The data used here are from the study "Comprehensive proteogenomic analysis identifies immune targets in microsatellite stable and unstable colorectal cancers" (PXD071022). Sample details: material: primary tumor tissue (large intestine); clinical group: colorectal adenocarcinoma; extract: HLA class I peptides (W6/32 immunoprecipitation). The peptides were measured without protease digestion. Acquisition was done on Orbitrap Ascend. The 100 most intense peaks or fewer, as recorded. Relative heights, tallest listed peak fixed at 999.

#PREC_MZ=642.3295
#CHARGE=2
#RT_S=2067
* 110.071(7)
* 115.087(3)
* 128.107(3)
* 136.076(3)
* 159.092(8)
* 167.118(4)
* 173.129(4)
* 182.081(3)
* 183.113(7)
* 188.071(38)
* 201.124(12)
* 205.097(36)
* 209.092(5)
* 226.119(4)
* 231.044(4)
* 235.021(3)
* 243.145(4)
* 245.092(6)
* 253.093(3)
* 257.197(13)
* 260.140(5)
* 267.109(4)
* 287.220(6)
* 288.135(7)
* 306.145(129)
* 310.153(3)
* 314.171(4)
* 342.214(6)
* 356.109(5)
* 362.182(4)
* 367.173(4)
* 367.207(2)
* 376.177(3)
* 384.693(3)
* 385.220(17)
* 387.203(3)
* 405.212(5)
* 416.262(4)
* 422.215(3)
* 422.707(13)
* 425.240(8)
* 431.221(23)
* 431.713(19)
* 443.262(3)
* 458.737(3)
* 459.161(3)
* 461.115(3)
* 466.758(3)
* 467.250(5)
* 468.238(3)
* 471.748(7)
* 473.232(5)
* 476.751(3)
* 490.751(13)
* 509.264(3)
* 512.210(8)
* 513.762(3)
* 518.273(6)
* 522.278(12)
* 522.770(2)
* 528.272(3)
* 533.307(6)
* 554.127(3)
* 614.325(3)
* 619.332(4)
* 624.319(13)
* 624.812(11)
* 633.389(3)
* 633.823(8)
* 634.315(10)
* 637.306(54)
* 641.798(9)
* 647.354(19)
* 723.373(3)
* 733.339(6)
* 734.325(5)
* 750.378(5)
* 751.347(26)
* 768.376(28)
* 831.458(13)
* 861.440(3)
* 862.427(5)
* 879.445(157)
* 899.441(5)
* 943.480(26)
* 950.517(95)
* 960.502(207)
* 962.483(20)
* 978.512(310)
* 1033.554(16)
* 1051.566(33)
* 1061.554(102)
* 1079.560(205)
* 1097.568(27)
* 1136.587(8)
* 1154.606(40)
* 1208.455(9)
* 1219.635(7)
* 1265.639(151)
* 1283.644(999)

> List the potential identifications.
#1 EVRHDNKVTW | confident

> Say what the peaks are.
205.097 -> y_1; 306.145 -> y_2; 405.212 -> y_3; 533.307 -> y_4; 647.354 -> y_5; 899.441 -> y_7; 528.272 -> y_8^2; 1154.606 -> y_9; 385.220 -> b_3; 522.278 -> b_4; 637.306 -> b_5; 751.347 -> b_6; 376.177 -> b_6^2; 879.445 -> b_7; 978.512 -> b_8; 1079.560 -> b_9; 288.135 -> y_2-H2O; 387.203 -> y_3-H2O; 1136.587 -> y_9-H2O; 367.207 -> b_3-H2O; 310.153 -> b_5-H2O^2; 733.339 -> b_6-H2O; 734.325 -> b_6-NH3; 367.173 -> b_6-H2O^2; 861.440 -> b_7-H2O; 431.221 -> b_7-H2O^2; 431.713 -> b_7-NH3^2; 960.502 -> b_8-H2O; 1061.554 -> b_9-H2O; 201.124 -> a_2; 950.517 -> a_8; 1051.566 -> a_9; 1283.644 -> precursor; 243.145 -> internal-NK; 253.093 -> internal-HD; 342.214 -> internal-NKV; 443.262 -> internal-NKVT; 110.071 -> imm H; 159.092 -> imm W

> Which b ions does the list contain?
b3, b4, b5, b6, b7, b8 and b9.